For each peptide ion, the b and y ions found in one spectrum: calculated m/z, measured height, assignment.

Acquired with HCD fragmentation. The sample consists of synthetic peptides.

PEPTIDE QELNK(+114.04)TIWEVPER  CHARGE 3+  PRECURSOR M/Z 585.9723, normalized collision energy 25
[175.119,7] <y1>
[201.111,2] <y3++>
[250.645,2] <y4++>
[258.108,5] <b2>
[304.162,1] <y2>
[371.193,4] <b3>
[401.214,45] <y3>
[408.206,20] <y6++>
[414.714,3] <b6++>
[464.748,2] <y7++>
[471.256,6] <b7++>
[485.235,4] <b4>
[500.283,40] <y4>
[628.817,3] <b9++>
[629.325,56] <y5>
[636.341,2] <y9++>
[693.362,3] <y10++>
[727.373,4] <b5>
[749.904,6] <y11++>
[815.405,100] <y6>
[828.421,6] <b6>
[928.489,10] <y7>
[941.505,8] <b7>
[1029.536,4] <y8>

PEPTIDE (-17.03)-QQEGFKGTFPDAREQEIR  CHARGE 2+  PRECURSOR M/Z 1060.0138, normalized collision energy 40
[175.119,62] <y1>
[240.098,100] <b2>
[288.203,68] <y2>
[369.140,40] <b3>
[417.246,6] <y3>
[426.162,59] <b4>
[545.304,17] <y4>
[557.286,3] <y9++>
[573.230,6] <b5>
[630.820,2] <y10++>
[674.347,11] <y5>
[701.325,1] <b6>
[709.855,3] <y12++>
[758.347,11] <b7>
[773.902,3] <y13++>
[875.947,4] <y15++>
[901.485,22] <y7>
[940.469,2] <y16++>
[1006.463,1] <b9>
[1103.516,3] <b10>
[1113.565,3] <y9>
[1218.543,3] <b11>
[1260.633,1] <y10>
[1418.702,2] <y12>
[1831.825,2] <b16>

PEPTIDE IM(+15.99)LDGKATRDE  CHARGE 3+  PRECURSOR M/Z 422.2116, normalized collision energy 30
[148.060,1] <y1>
[388.698,1] <y7++>
[419.188,5] <y3>
[502.754,2] <y9++>
[576.272,3] <y10++>
[591.273,2] <y5>
[674.354,100] <b6>

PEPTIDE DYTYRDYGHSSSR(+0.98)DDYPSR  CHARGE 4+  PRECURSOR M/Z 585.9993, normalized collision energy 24
[175.119,3] <y1>
[180.106,20] <y3++>
[261.637,5] <y4++>
[262.151,6] <y2>
[279.098,7] <b2>
[359.204,100] <y3>
[376.664,1] <y6++>
[380.145,1] <b3>
[522.267,16] <y4>
[607.243,2] <b15+++>
[637.294,8] <y5>
[673.276,2] <b11++>
[688.300,6] <y17+++>
[716.792,6] <b12++>
[752.321,7] <y6>
[795.334,2] <b13++>
[814.337,3] <b6>
[852.848,4] <b14++>
[910.361,33] <b15++>
[991.893,3] <b16++>
[1034.421,3] <b8>
[1171.480,2] <b9>

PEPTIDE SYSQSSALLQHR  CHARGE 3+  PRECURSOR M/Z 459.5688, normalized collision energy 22
[251.103,13] <b2>
[312.178,2] <y2>
[338.135,1] <b3>
[412.741,1] <y7++>
[440.236,4] <y3>
[456.257,10] <y8++>
[520.286,5] <y9++>
[553.320,4] <y4>
[563.802,100] <y10++>
[645.333,4] <y11++>
[666.405,2] <y5>
[737.442,1] <y6>
[824.474,2] <y7>
[911.506,5] <y8>

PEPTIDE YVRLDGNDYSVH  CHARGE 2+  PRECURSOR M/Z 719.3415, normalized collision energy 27
[156.077,100] <y1>
[255.145,15] <y2>
[263.139,2] <b2>
[342.177,8] <y3>
[419.240,2] <b3>
[467.225,4] <b8++>
[505.241,12] <y4>
[548.757,2] <b9++>
[588.276,1] <y10++>
[592.273,4] <b10++>
[647.351,13] <b5>
[791.332,5] <y7>
[818.416,2] <b7>
[906.359,1] <y8>
[933.442,24] <b8>
[1019.443,2] <y9>
[1096.506,7] <b9>
[1183.538,17] <b10>
[1282.606,48] <b11>